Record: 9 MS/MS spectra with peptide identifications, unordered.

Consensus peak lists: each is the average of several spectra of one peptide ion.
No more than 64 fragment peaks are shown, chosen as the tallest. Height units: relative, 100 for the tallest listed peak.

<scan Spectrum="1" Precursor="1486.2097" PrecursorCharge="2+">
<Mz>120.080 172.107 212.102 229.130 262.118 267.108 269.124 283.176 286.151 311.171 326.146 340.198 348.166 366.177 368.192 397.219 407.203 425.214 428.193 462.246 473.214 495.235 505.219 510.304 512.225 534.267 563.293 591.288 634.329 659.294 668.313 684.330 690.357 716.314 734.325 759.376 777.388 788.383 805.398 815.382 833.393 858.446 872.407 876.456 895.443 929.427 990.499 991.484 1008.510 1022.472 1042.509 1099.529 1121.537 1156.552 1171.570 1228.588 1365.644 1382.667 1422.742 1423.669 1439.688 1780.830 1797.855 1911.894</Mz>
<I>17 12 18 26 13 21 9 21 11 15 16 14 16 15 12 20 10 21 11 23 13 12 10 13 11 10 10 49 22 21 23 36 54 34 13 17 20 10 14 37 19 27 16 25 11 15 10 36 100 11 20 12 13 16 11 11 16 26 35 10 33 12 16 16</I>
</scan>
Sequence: FGGFGGPGGVGGLGGPGGFGPGGYPGGIHEVSVN
Chance of being right: 0.90
Matched intensity: 61%
Species: Homo sapiens
Residues whose order the peaks leave open: F1-G3, F4-G9, G11-L13, P16-F19, P21-G22, P25-I28, H29-N34
Peak annotations:
- y10, 1008.510
- internal PGGIHE, 591.288
- b10-H2O, 815.382
- y10-NH3, 991.484
- y6, 684.330
- b9-H2O, 716.314
- y15, 1439.688
- y14, 1382.667
- internal PGGIH, 462.246
- internal PGGVGG, 425.214
- internal HE, 267.108
- b8-H2O, 659.294
- b13-H2O, 1042.509
- b10, 833.393
- internal GGP, 212.102
- immonium F, 120.080
- y21, 1911.894
- internal HEV-H2O, 348.166
- y19, 1797.855
- b11-H2O, 872.407
- b15-H2O, 1156.552
- y14-NH3, 1365.644
- b12-H2O, 929.427
- internal PGGV, 311.171
- internal HEV, 366.177
- a10, 805.398
- b3, 262.118
- b9, 734.325
- internal PGGVG, 368.192
- y19-NH3, 1780.830
- b14-H2O, 1099.529
- y12, 1228.588
- y11, 1171.570
- y10-H2O, 990.499
- b6-H2O, 505.219
- internal GGPG, 269.124

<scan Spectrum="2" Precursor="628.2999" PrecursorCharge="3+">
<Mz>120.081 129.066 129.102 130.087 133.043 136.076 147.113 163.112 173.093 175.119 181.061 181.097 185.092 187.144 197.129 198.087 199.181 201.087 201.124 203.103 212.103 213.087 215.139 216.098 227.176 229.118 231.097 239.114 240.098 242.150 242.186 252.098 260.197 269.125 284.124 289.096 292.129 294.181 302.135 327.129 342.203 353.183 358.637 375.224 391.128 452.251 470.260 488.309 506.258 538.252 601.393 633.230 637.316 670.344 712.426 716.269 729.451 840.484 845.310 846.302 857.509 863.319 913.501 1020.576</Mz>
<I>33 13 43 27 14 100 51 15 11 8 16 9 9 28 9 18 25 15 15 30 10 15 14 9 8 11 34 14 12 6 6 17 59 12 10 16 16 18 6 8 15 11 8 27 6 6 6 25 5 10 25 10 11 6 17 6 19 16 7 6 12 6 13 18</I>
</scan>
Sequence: TEC[Carbamidomethyl]QNTEYQQLLDIK
Chance of being right: 0.99
Matched intensity: 67%
Species: Homo sapiens
Residues whose order the peaks leave open: T1-E2, Q4-N5, T6-E7
Peak annotations:
- immonium Y, 136.076
- y2, 260.197
- y1, 147.113
- y1-H2O, 129.102
- b2, 231.097
- a2, 203.103
- y3, 375.224
- y1-NH3, 130.087
- y4, 488.309
- internal LL-CO, 199.181
- y5, 601.393
- y6, 729.451
- y8, 1020.576
- internal NT-H2O, 198.087
- y6-NH3, 712.426
- internal C[Carbamidomethyl]Q, 289.096
- y7-NH3, 840.484
- internal YQ, 292.129
- b2-H2O, 213.087
- internal LD-CO, 201.124
- internal LLD, 342.203
- immonium C(cam), 133.043
- y7, 857.509
- internal LD, 229.118
- b5, 633.230
- internal NT, 216.098
- internal LL, 227.176
- b7-H2O, 845.310
- b6-H2O, 716.269
- internal QLLD, 470.260
- b7-H2O isotope, 846.302
- y2-H2O, 242.186
- b3, 391.128
- internal QL, 242.150
- b7, 863.319

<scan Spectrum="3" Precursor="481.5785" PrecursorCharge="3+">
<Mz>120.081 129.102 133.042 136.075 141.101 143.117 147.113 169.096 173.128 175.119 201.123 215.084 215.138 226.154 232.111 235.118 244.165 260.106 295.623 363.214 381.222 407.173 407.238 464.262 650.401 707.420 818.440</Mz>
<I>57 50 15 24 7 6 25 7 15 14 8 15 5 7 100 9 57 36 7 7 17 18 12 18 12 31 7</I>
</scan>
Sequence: C[Carbamidomethyl]VFSNQGGLVHPK
Chance of being right: 0.99
Matched intensity: 78%
Species: Homo sapiens
Residues whose order the peaks leave open: C1-V2, S4-Q6, G8-V10
Peak annotations:
- a2, 232.111
- y2, 244.165
- immonium F, 120.081
- y1-H2O, 129.102
- b2, 260.106
- y7, 707.420
- y1, 147.113
- b3, 407.173
- y3, 381.222
- a1, 133.042
- internal GLVH, 407.238
- y6, 650.401
- internal HP, 235.118
- y3-H2O, 363.214
- y8-NH3, 818.440
- y2-H2O, 226.154

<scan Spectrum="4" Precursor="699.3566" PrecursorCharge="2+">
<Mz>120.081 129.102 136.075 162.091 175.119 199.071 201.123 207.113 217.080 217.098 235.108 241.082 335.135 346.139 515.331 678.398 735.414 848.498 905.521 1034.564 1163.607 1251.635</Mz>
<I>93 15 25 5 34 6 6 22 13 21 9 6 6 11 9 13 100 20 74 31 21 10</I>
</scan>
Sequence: FSEEGIGYNIIR
Chance of being right: 0.99
Matched intensity: 92%
Species: Homo sapiens
Residues whose order the peaks leave open: F1-S2, N9-I11
Peak annotations:
- y6, 735.414
- immonium F, 120.081
- y8, 905.521
- y1, 175.119
- y9, 1034.564
- immonium Y, 136.075
- a2, 207.113
- b2-H2O, 217.098
- y10, 1163.607
- y7, 848.498
- internal SE, 217.080
- y5, 678.398
- b3-H2O, 346.139
- y4, 515.331
- b2, 235.108
- internal SE-H2O, 199.071
- internal GYN, 335.135

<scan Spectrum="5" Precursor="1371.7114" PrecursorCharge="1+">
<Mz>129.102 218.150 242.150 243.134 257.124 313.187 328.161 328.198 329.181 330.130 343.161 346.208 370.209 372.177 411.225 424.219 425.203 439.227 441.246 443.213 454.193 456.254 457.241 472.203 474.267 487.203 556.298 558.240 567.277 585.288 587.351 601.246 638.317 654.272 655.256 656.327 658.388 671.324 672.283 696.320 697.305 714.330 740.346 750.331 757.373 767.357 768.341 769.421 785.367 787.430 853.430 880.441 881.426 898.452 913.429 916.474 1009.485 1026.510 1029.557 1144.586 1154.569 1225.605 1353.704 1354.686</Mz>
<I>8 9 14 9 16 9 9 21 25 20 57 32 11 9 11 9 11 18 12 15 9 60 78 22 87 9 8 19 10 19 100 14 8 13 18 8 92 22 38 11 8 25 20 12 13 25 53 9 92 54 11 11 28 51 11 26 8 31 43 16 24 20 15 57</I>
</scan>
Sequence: LNDLEEALQQAK
Chance of being right: 0.99
Matched intensity: 77%
Species: Homo sapiens
Residues whose order the peaks leave open: L1-N2
Peak annotations:
- y5, 587.351
- b7, 785.367
- y6, 658.388
- y4, 474.267
- y4-H2O, 456.254
- prec-NH3, 1354.686
- b3, 343.161
- y7, 787.430
- b7-NH3, 768.341
- b8, 898.452
- y9, 1029.557
- y3, 346.208
- b9, 1026.510
- b8-NH3, 881.426
- y8, 916.474
- b7-H2O, 767.357
- b6, 714.330
- b10, 1154.569
- internal NDLE, 472.203
- y3-H2O, 328.198
- internal EEA, 330.130
- b11, 1225.605
- b5, 585.288
- y10, 1144.586
- internal QQ, 257.124
- prec-H2O, 1353.704
- internal LEEA, 443.213
- internal LQ, 242.150
- a7, 757.373
- internal ALQQ, 441.246
- internal LQQ, 370.209
- b6-H2O, 696.320
- b8-H2O, 880.441
- internal LE, 243.134
- internal QQA, 328.161
- y2, 218.150
- internal DLEE, 487.203
- internal ALQ, 313.187
- y7-H2O, 769.421
- internal LEE, 372.177
- y1-H2O, 129.102
- b6-NH3, 697.305
- b9-NH3, 1009.485

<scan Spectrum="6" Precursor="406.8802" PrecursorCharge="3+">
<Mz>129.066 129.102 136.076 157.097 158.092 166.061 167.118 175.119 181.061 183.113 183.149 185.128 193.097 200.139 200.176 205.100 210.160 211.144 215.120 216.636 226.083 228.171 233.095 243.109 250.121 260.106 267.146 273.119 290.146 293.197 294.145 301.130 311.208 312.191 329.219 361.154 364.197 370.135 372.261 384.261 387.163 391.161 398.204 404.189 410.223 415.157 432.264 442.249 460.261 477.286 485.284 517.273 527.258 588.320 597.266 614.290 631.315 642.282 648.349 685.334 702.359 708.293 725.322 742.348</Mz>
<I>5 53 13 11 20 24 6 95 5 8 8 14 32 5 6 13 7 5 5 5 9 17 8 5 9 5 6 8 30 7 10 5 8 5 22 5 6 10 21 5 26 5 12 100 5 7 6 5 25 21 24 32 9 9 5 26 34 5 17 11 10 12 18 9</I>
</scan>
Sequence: KVTMQNLNDR
Chance of being right: 0.99
Matched intensity: 57%
Residues whose order the peaks leave open: K1-V2
Peak annotations:
- y3, 404.189
- y1, 175.119
- y5, 631.315
- y4, 517.273
- y2, 290.146
- y3-NH3, 387.163
- y5-NH3, 614.290
- b4, 460.261
- b3, 329.219
- y1-NH3, 158.092
- b2, 228.171
- internal TM-CO, 205.100
- b6-NH3, 685.334
- b6, 702.359
- y6-NH3, 742.348
- b5, 588.320
- y2-NH3, 273.119
- internal TM, 233.095
- b3-H2O, 311.208
- b2-H2O, 210.160
- a4, 432.264
- a2, 200.176
- internal QN, 243.109
- internal TMQ, 361.154
- b3-NH3, 312.191
- b2-NH3, 211.144
- b4-H2O, 442.249
- internal MQ, 260.106

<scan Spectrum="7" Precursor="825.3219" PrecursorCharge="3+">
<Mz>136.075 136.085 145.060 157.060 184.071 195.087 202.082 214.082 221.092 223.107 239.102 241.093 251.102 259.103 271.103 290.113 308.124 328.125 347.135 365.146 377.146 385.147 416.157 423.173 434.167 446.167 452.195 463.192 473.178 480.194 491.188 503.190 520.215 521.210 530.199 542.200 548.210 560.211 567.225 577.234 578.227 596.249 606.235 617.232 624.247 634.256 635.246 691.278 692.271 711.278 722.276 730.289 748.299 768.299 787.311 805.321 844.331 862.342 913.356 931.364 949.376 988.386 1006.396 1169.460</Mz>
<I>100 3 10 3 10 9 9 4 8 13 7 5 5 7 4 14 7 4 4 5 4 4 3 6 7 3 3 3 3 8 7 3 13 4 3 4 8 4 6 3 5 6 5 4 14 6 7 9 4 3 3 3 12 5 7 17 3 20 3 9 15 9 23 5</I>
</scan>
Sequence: GSYGSGGSSYGSGGGSYGSGGGGGGHGSYG
Chance of being right: 0.99
Matched intensity: 76%
Species: Homo sapiens
Residues whose order the peaks leave open: G1-S2, S5-S16, H26-S28, Y29-G30
Peak annotations:
- immonium Y, 136.075
- y13, 1006.396
- y11, 862.342
- y10, 805.321
- y12, 949.376
- b3-H2O, 290.113
- internal SY-CO, 223.107
- y5, 520.215
- y9, 748.299
- internal GSG-H2O, 184.071
- b2, 145.060
- internal GSG, 202.082
- y12-H2O, 931.364
- y8, 691.278
- internal GH, 195.087
- y13-H2O, 988.386
- y2-H2O, 221.092
- b7-H2O, 548.210
- b3, 308.124
- internal GSGG, 259.103
- b6-H2O, 491.188
- y2, 239.102
- b5-H2O, 434.167
- y10-H2O, 787.311
- b8-H2O, 635.246
- y7, 634.256
- b4, 365.146
- internal SY, 251.102
- y14, 1169.460
- b4-H2O, 347.135
- y5 isotope, 521.210
- y8 isotope, 692.271
- y11-H2O, 844.331
- b9-H2O, 722.276
- y6, 577.234
- y9-H2O, 730.289

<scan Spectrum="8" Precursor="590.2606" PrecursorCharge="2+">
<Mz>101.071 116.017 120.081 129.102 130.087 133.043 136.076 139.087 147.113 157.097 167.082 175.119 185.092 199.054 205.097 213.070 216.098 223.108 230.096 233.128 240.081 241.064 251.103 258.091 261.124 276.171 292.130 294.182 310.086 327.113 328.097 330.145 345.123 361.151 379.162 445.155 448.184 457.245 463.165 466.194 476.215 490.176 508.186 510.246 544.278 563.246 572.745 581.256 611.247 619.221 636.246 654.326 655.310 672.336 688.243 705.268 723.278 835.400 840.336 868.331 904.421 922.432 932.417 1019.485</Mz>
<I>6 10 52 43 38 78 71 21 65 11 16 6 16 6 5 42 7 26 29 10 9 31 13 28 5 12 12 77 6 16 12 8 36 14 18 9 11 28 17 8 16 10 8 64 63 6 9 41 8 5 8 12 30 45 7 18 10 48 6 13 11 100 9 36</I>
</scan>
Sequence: C[Carbamidomethyl]PSYQSYFK
Chance of being right: 0.99
Matched intensity: 84%
Residues whose order the peaks leave open: none
Peak annotations:
- y7, 922.432
- a1, 133.043
- y2, 294.182
- immonium Y, 136.076
- y1, 147.113
- y8 2+, 510.246
- y4, 544.278
- immonium F, 120.081
- y6, 835.400
- y5, 672.336
- y1-H2O, 129.102
- prec-H2O 2+, 581.256
- y1-NH3, 130.087
- b3, 345.123
- y8, 1019.485
- y5-NH3, 655.310
- a2, 230.096
- y3, 457.245
- b2, 258.091
- internal SY-CO, 223.108
- b6-H2O, 705.268
- internal SYQ, 379.162
- internal PSYQ, 476.215
- internal PS-H2O, 167.082
- b3-H2O, 327.113
- internal PS, 185.092
- internal SYQ-H2O, 361.151
- b7-H2O, 868.331
- internal SY, 251.103
- y5-H2O, 654.326
- y2-H2O, 276.171
- internal YQ, 292.130
- internal PS-CO, 157.097
- y7-H2O, 904.421
- b4-H2O, 490.176
- b6, 723.278
- b2-H2O, 240.081
- b5, 636.246
- internal SYQS, 466.194
- b4, 508.186
- internal QS, 216.098
- immonium Q, 101.071
- internal PSYQS, 563.246
- b5-NH3, 619.221

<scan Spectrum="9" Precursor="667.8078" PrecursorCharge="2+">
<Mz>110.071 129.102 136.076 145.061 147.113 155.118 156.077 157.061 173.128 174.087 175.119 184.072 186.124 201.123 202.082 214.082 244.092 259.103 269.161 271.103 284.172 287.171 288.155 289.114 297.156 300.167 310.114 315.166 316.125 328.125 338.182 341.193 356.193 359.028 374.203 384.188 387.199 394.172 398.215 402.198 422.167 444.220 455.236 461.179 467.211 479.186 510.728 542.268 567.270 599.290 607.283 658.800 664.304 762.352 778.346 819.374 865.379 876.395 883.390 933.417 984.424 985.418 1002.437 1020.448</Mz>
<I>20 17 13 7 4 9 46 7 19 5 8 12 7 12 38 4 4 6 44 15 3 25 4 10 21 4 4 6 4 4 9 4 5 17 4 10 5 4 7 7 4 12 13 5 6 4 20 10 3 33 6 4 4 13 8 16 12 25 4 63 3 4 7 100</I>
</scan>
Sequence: GGSISGGGYGSGGGKH
Chance of being right: 0.99
Matched intensity: 71%
Species: Homo sapiens
Residues whose order the peaks leave open: G1-S3
Peak annotations:
- y12, 1020.448
- y11, 933.417
- y1, 156.077
- b3, 202.082
- y7, 599.290
- y10, 876.395
- a4, 287.171
- b4-H2O, 297.156
- immonium H, 110.071
- y12 2+, 510.728
- internal SI-CO, 173.128
- y9, 819.374
- y8, 762.352
- immonium Y, 136.076
- y5, 455.236
- b3-H2O, 184.072
- internal SI, 201.123
- b5-H2O, 384.188
- y6, 542.268
- internal GK, 186.124
- b5, 402.198
- y4, 398.215
- internal GS, 145.061
- y12-H2O, 1002.437
- internal SGGG, 259.103
- y11 2+, 467.211
- b4, 315.166
- a3, 174.087
- a5, 374.203
- internal GGGK, 300.167
- prec-H2O 2+, 658.800
- internal SIS, 288.155
- y3, 341.193
- y13 2+, 567.270
- y2, 284.172

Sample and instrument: The sample originates from Homo sapiens. Dissociation method: HCD.